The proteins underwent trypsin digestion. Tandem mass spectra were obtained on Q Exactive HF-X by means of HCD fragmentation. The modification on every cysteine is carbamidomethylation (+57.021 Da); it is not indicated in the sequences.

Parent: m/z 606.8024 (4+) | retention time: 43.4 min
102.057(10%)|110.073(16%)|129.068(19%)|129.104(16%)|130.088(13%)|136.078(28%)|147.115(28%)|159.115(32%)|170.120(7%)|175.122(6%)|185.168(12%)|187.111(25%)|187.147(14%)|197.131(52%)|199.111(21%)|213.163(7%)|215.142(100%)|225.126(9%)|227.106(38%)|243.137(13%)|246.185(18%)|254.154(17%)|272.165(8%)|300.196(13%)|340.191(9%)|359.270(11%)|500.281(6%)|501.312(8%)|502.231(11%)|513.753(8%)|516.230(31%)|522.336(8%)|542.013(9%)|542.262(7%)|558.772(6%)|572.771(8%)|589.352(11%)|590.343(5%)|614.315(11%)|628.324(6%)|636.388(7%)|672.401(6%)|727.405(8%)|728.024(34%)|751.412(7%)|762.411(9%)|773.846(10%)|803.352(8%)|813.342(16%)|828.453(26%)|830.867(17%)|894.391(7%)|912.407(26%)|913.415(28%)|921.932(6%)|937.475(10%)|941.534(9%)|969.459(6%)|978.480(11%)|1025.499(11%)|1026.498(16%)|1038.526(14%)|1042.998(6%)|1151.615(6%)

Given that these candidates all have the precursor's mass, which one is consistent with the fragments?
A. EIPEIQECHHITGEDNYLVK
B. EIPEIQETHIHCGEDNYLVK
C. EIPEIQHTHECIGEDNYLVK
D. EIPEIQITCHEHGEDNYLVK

The answer is EIPEIQECHHITGEDNYLVK, option A. b and y ions that find a matching peak: 14 for A, 12 for B, 12 for C and 12 for D.

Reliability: almost certain, 99%
Ions assigned: a1+ at 102.057, immonium H at 110.073, y1-H2O+ at 129.104, y1-NH3+ at 130.088, immonium Y at 136.078, y1+ at 147.115, a2+ at 215.142, b2-H2O+ at 225.126, b2+ at 243.137, y2+ at 246.185, int ITG-H2O at 254.154, int ITG at 272.165, b3+ at 340.191, y3+ at 359.270, y4+ at 522.336, y18+++ at 728.024, y6+ at 751.412, y15++ at 921.932, y8+ at 937.475, y16++ at 978.480, y9+ at 1038.526, y17++ at 1042.998, y10+ at 1151.615